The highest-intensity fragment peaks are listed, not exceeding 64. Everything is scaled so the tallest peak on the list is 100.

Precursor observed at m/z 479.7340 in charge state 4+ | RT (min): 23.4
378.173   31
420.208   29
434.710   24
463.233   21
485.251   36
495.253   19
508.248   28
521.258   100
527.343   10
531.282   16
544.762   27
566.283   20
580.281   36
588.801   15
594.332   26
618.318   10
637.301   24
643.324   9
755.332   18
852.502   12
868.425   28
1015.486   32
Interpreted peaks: 485.251 is y3 +YFR, 643.324 is y5 +SA, 463.233 is b8(2+), 544.762 is b9(2+) +Y, 580.281 is b10(2+) +A, 637.301 is b11(2+) +N
Proposed peptides:
  DREDRPGVYANSAYFR, probability 90%
Mods: none
Formula: C83H122N26O27
Precursor error: +5.0 ppm

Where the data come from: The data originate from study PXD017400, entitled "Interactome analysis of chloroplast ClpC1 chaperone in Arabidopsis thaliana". Source organism: Arabidopsis thaliana. Conditions of this sample: material: rosette leaf, StrepTactin affinity eluate. Proteins were proteolysed with trypsin. Recorded on Q Exactive.